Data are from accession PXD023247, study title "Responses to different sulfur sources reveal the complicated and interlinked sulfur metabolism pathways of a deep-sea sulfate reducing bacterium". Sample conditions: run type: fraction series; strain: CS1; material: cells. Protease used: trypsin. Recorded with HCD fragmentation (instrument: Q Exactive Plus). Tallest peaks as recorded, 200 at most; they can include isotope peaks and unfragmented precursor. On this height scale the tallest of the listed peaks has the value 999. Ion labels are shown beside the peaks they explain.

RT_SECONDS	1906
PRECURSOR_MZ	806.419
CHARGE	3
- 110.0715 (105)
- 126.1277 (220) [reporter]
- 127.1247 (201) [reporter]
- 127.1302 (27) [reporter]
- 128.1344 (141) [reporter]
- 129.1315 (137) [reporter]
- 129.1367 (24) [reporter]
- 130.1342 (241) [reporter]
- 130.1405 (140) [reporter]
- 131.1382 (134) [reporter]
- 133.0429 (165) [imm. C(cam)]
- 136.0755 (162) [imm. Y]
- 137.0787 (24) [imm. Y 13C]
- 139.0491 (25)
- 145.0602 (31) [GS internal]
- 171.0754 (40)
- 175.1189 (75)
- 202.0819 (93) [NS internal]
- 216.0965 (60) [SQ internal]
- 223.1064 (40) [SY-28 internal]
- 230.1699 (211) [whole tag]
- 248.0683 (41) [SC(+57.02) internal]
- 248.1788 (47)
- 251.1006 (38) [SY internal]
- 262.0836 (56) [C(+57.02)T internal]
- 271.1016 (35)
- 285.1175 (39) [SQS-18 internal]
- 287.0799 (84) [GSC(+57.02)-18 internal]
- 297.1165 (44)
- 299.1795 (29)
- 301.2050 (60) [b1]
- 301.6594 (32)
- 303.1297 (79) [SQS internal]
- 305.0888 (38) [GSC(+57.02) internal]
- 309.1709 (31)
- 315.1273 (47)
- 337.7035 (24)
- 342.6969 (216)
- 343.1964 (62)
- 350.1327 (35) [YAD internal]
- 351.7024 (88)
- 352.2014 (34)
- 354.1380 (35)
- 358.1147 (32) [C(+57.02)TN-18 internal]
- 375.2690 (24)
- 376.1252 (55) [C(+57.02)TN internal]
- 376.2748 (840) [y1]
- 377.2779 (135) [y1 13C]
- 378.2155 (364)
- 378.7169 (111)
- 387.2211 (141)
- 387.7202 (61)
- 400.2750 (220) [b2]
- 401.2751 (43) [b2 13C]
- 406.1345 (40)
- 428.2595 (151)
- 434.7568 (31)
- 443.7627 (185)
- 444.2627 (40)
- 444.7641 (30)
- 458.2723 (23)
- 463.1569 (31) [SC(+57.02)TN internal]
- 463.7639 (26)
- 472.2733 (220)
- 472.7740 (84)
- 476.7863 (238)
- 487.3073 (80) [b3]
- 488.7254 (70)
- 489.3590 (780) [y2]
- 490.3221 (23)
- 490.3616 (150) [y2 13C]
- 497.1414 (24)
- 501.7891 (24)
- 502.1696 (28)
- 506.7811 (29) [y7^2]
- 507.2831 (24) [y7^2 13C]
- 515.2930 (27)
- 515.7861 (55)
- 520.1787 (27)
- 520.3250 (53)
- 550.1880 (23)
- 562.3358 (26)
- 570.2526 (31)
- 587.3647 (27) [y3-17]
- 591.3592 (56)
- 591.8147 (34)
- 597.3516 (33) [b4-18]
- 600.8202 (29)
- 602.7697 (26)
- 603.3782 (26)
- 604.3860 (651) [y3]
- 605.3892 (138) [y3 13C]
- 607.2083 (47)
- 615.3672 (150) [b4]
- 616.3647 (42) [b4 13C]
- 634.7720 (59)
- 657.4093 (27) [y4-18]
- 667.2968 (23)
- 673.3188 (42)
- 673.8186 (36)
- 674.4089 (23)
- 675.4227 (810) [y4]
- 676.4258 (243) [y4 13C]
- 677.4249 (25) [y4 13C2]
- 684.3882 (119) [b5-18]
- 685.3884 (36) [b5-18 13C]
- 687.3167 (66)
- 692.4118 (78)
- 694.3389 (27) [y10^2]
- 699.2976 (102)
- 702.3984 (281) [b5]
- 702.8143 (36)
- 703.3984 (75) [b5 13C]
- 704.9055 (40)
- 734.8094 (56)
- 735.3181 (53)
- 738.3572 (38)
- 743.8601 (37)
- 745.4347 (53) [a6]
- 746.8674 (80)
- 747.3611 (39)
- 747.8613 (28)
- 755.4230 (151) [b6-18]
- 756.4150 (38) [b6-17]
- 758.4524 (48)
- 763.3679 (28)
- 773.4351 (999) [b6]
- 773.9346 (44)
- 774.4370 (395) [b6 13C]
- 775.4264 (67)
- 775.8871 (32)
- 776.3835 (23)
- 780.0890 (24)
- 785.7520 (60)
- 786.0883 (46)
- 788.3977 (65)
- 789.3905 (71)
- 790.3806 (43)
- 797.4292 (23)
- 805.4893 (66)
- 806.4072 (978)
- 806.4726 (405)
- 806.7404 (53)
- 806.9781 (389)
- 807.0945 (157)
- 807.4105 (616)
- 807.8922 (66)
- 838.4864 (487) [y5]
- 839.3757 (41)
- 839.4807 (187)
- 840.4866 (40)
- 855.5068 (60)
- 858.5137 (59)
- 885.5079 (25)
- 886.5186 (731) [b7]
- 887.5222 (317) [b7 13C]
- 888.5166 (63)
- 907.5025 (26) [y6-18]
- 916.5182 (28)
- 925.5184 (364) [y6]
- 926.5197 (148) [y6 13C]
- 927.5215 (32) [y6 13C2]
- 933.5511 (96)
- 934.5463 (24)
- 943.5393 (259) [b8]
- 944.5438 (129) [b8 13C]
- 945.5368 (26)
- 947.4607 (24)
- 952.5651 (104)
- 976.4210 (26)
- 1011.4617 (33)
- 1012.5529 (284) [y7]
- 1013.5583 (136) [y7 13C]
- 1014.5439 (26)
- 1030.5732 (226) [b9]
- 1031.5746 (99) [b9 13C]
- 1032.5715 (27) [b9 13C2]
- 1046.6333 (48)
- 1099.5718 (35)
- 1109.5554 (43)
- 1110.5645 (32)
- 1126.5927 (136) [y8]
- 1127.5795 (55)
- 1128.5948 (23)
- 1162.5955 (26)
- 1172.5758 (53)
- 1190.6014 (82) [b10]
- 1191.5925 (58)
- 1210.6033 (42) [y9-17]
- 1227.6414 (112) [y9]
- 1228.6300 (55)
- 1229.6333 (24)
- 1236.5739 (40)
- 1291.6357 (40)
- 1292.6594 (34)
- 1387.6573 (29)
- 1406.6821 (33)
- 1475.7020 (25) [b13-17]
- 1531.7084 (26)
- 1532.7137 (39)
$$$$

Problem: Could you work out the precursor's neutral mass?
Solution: From (m/z − 1.00728) × 3 we get 2416.235 Da.

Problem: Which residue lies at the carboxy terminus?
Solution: It is lysine (K).

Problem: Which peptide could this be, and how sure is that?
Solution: (+229.16)-AVSQSAIGSC(+57.02)TNSSYADLK(+229.16)
Confidence: confident

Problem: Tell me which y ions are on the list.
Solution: y1, y2, y3, y4, y5, y6, y7, y8, y9 and y10.